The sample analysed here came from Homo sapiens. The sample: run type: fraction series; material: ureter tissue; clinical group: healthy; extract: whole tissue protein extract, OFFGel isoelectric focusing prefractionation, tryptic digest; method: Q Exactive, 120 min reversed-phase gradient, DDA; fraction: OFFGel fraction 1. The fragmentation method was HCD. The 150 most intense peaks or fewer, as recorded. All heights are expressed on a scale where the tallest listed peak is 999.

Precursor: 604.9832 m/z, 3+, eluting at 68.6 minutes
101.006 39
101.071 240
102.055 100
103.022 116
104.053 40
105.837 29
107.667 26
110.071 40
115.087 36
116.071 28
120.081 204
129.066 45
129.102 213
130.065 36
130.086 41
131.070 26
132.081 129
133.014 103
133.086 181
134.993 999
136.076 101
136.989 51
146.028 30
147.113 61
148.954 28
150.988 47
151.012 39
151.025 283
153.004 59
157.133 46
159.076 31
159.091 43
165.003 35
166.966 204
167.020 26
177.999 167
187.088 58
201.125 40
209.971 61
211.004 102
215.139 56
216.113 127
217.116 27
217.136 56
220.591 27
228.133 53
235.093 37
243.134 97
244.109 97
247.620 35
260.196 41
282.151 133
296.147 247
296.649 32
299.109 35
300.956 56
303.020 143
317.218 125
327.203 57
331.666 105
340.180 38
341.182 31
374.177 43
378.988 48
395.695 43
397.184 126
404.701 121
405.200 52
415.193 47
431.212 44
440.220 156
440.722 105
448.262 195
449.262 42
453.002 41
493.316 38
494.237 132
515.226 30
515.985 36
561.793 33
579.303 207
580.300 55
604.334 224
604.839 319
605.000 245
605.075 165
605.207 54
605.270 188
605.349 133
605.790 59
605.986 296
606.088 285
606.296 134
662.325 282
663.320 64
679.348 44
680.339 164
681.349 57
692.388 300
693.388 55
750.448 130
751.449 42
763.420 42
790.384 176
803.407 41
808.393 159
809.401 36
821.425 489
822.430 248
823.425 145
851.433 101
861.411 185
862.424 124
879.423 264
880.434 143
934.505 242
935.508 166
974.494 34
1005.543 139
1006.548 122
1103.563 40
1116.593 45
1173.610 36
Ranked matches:
- EERPPAQALEIMMGLK (prob. 99%)
Molecular formula: C78H133N21O24S2; Precursor mass error: +0.2 ppm; Share of listed intensity explained: 45%; Protein: Microtubule-associated protein 4 (MAP4, P27816); Order not shown by the fragments: E1-R3, P4-A6
Labelled peaks:
* 821.425 = y7
* 692.388 = y6
* 662.325 = b6-H2O
* 879.423 = b8
* 822.430 = y7 13C
* 296.147 = b5-H2O^2
* 934.505 = y8
* 101.071 = imm Q
* 129.102 = y1-H2O
* 579.303 = y5
* 448.262 = y4
* 861.411 = b8-H2O
* 790.384 = b7-H2O
* 935.508 = y8 13C
* 680.339 = b6
* 808.393 = b7
* 440.220 = b8^2
* 880.434 = b8 13C
* 1005.543 = y9
* 494.237 = b4-H2O
* 397.184 = b3-H2O
* 317.218 = y3
* 1006.548 = y9 13C
* 404.701 = b7^2
* 331.666 = b6-H2O^2
* 440.722 = b8^2 13C
* 851.433 = a8
* 102.055 = a1
* 243.134 = internal LE
* 147.113 = y1
* 215.139 = internal LE-CO
* 693.388 = y6 13C
* 405.200 = b7^2 13C
* 415.193 = b3
* 1116.593 = y10-NH3
* 431.212 = b8-H2O^2
* 374.177 = internal EIM
* 395.695 = b7-H2O^2
* 449.262 = y4 13C
* 260.196 = y2
* 130.086 = y1-NH3
* 803.407 = y7-H2O
* 1103.563 = b10-H2O
* 104.053 = imm M
* 809.401 = b7 13C
* 247.620 = b4-H2O^2
* 974.494 = b9-H2O
* 296.649 = b5-H2O^2 13C